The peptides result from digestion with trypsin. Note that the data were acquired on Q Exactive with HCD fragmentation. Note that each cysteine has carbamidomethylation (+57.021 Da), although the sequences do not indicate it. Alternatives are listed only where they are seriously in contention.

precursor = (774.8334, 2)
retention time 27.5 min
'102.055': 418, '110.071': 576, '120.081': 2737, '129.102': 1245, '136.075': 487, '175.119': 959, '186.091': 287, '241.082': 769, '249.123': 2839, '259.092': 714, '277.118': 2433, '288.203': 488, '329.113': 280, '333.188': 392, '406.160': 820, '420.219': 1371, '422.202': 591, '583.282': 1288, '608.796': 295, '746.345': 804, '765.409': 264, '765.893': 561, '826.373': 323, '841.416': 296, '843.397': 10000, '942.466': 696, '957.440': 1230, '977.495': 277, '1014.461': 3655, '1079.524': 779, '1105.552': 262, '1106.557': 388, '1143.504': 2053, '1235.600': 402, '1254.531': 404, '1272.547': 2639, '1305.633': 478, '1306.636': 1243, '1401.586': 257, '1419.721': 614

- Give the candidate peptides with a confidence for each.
  1. FEEEGNPYYSSAR, 99%

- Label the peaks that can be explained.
  843.397: y7, 1014.461: y9, 249.123: a2, 120.081: immonium F, 1272.547: y11, 277.118: b2, 1143.504: y10, 420.219: y4, 583.282: y5, 957.440: y8, 175.119: y1, 406.160: b3, 746.345: y6, 241.082: internal-EE-H2O, 259.092: internal-EE, 422.202: y7(2+), 136.075: immonium Y, 102.055: immonium E, 1254.531: y11-H2O, 333.188: y3, 826.373: y7-NH3, 1401.586: y12

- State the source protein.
  Methylcrotonoyl-CoA carboxylase beta chain, mitochondrial (MCCC2, Q9HCC0), residues 513 to 525.

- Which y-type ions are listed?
  y1, y3, y4, y5, y6, y7, y8, y9, y10, y11 and y12.

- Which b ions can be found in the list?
  b2 and b3.

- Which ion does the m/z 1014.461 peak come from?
  The ion y9 accounts for m/z 1014.461: the last 9 residues (GNPYYSSAR), charge 1+.